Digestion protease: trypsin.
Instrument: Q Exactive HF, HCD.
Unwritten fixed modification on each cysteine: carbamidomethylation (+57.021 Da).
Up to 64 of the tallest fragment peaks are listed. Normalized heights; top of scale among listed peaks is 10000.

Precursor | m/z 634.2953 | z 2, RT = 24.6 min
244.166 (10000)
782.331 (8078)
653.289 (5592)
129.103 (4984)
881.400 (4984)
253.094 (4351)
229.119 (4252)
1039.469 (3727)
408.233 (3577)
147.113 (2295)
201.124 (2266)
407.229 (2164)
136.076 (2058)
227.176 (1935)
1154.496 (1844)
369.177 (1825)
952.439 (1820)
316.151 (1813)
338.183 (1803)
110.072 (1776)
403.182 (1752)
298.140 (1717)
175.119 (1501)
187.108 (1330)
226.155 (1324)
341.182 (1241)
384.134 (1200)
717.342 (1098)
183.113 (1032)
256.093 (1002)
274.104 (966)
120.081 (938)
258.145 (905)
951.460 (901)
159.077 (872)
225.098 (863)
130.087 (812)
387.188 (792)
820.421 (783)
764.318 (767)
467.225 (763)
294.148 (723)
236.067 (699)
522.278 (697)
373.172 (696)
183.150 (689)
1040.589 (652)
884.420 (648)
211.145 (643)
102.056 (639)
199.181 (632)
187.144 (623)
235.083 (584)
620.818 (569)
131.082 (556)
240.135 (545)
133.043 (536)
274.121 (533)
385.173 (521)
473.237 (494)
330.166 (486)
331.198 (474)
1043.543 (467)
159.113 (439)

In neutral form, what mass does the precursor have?
Applying (m/z − 1.00728) × 2 yields 1266.576 Da.

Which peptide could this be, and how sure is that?
LDSAVEGQ[Deamidated]EYR
Match probability: 0.99

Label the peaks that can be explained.
782.33 y(6) | 653.29 y(5) | 881.40 y(7) | 229.12 b(2) | 1039.47 y(9) | 201.12 a(2) | 136.08 immonium Y | 1154.50 y(10) | 369.18 b(4)-H2O | 952.44 y(8) | 316.15 b(3) | 338.18 y(2) | 298.14 b(3)-H2O | 175.12 y(1) | 256.09 int. DSA-H2O | 274.10 int. DSA | 258.15 int. SAV | 159.08 int. SA | 387.19 b(4) | 764.32 y(6)-H2O | 467.23 y(3) | 373.17 int. DSAV | 102.06 immonium E | 131.08 int. SA-CO | 240.14 int. SAV-H2O

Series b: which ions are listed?
b2, b3 and b4.

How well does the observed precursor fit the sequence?
We calculate m/z 634.2937, so the error is +2.6 ppm.

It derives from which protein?
glycogenin glucosyltransferase (LOC116291870, A0A6P8HJB6, Actinia tenebrosa), residues 427 to 437.